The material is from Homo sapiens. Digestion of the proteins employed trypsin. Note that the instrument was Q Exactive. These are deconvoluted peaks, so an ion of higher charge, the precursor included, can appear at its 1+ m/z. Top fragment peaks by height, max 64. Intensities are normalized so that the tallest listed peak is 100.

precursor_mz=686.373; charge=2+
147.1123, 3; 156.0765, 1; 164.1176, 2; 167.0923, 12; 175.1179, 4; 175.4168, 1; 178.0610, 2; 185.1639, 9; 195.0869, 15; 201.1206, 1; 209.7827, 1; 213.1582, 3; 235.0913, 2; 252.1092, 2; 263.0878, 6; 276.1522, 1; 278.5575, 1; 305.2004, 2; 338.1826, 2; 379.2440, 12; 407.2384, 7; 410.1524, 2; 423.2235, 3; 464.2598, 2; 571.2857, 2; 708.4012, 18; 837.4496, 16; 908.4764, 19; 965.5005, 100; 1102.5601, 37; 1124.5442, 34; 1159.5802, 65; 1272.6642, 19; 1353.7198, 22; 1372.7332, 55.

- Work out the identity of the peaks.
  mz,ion
167.0923,GH-CO internal
175.1179,y1
185.1639,a2
195.0869,GH internal
213.1582,b2
252.1092,GHG internal
338.1826,y2
379.2440,a4
407.2384,b4
464.2598,b5
571.2857,y11-H2O^2
708.4012,y6
837.4496,y7
908.4764,y8
965.5005,y9
1102.5601,y10
1159.5802,y11
1272.6642,y12

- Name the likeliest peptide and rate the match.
  VLGHGAEGTIVYR
How sure: firm
Runners-up: -

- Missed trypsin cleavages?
  None present.